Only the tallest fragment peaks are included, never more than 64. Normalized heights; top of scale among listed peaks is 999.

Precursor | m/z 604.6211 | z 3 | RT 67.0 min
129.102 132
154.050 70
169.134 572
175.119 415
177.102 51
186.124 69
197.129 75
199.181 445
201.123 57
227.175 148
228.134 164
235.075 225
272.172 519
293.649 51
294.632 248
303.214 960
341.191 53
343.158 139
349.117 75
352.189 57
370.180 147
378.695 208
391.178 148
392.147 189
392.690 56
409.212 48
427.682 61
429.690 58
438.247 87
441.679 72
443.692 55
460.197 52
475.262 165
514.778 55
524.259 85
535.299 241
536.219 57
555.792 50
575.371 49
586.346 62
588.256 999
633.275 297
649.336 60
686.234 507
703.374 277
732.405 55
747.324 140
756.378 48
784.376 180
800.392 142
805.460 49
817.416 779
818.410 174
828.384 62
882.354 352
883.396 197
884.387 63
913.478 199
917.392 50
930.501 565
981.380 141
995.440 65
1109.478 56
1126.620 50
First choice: RSM[Oxidation]S[Phospho]QPVLNVEGDKR (prob. 90%); alternatively RS[Phospho]M[Oxidation]SQPVLNVEGDKR (prob. 5%)
The doubt is over which residue is modified.
Chemical formula: C70H123N24O28PS; Monoisotopic mass: 1810.8397 Da; Backbone bonds with an ion: 10 of 14; Source protein: Spindle-defective protein 5 (spd-5, P91349); Taxon: Caenorhabditis elegans; Neutral mass: 1810.841 Da
Peak assignments for the first candidate: 169.134: int(PV-CO) | 175.119: y1 | 197.129: int(PV) | 228.134: int(LN) | 235.075: int(SM[Oxidation]) | 293.649: y5-H2O++ | 294.632: b5-H3PO4++ | 303.214: y2 | 343.158: b6-H3PO4++ | 352.189: y6++ | 391.178: b3 | 392.147: b6++ | 392.690: b7-H3PO4++ | 409.212: y7++ | 441.679: b7++ | 460.197: b4-H3PO4 | 475.262: y4 | 555.792: b10-H3PO4++ | 588.256: b5-H3PO4 | 686.234: b5 | 703.374: y6 | 784.376: b7-H3PO4 | 800.392: y7-NH3 | 817.416: y7 | 828.384: y14++ | 882.354: b7 | 913.478: y8-NH3 | 930.501: y8 | 995.440: b8 | 1109.478: b9 | 1126.620: y10

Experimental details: Organism(s): Caenorhabditis elegans. Young adult worms sonicated in PTS buffer; biotinylated proteins enriched on streptavidin agarose; reduced, alkylated, trypsin digested, detergent removed, C18 desalted. Conditions of this sample: material: whole animals, neuronal proteins labelled by TurboID; genotype: pan-neuronal pkc-1(A160E) gain of function; pan-neuronal TurboID; time: young adult; extract: streptavidin-enriched proteins, phosphopeptides. Proteolysis was carried out with trypsin. Spectra from Q Exactive HF, fragmentation method HCD.